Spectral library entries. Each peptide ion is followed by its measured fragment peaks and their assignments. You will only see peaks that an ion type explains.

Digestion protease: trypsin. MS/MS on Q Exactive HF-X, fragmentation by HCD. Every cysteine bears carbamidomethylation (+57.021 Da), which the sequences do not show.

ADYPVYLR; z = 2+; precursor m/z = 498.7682
136.08 <100> <imm(Y)>, 647.40 <51> <y5>, 324.20 <22> <y5^2>, 550.34 <14> <y4>, 451.27 <13> <y3>, 810.46 <8> <y6>,
175.12 <7> <y1>, 169.14 <6> <int PV-CO>, 187.07 <6> <b2>, 197.13 <5> <int PV>, 350.14 <5> <b3>, 360.20 <5> <int YPV>,
159.08 <4> <a2>, 405.74 <3> <y6^2>
Probability correct: 99%

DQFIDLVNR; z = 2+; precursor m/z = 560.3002
244.10 <100> <b2>, 876.51 <72> <y7>, 616.35 <71> <y5>, 120.08 <60> <imm(F)>, 729.44 <52> <y6>, 501.32 <38> <y4>,
227.07 <22> <b2-NH3>, 391.17 <20> <b3>, 388.23 <13> <y3>, 226.09 <12> <b2-H2O>, 233.17 <11> <int FI-CO>, 175.12 <11> <y1>,
289.17 <9> <y2>, 201.13 <7> <int ID-CO>, 216.10 <7> <a2>, 374.14 <7> <b3-NH3>, 229.12 <7> <int ID>, 101.07 <6> <imm(Q)>,
272.14 <5> <y2-NH3>, 261.16 <4> <int FI>
Probability correct: 99%